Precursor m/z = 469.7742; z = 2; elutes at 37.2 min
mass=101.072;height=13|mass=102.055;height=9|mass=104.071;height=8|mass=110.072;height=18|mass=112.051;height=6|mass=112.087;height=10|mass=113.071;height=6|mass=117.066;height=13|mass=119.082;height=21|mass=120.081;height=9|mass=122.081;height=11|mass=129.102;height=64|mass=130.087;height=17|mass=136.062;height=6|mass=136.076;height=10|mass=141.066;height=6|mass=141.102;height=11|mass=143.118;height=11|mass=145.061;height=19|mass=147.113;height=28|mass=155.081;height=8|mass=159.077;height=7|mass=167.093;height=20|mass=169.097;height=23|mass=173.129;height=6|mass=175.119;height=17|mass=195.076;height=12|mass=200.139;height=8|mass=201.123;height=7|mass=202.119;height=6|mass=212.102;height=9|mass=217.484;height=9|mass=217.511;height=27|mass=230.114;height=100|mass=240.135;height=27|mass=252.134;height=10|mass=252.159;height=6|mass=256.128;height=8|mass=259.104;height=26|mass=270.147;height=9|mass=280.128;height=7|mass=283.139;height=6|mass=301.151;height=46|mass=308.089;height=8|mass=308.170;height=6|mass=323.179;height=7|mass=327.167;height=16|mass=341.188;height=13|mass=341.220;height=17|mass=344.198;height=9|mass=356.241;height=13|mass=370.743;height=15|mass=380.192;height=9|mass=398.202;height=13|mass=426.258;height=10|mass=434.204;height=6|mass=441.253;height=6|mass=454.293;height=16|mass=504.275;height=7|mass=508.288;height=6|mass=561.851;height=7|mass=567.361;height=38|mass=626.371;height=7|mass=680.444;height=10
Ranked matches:
* SGNILLH(cam)K: favoured, 75%
Peaks accounted for:
imm. H 110.07
a2 117.07
y1-H2O 129.10
y1-NH3 130.09
b2 145.06
y1 147.11
b3 259.10
internal-NIL 341.22
y7++ 426.26
y4 567.36
y5 680.44

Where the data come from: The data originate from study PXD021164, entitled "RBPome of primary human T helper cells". This one is from Homo sapiens. The study maps RNA-binding proteins (the RBPome) of primary T helper cells by UV crosslinking followed by oligo-dT RNA interactome capture and orthogonal organic phase separation. This human RNA interactome capture subset compares UV-crosslinked with non-crosslinked CD4+ T cell blasts cultured under TH0 conditions from separate donors, plus one induced regulatory T cell sample. Sample conditions: material: CD4+ T helper cells (TH0 culture); treatment: UV crosslinking; extract: oligo-dT RNA interactome capture eluate, RNase treated. Cleavage enzyme: trypsin. Instrument = Q Exactive HF; fragmentation = HCD.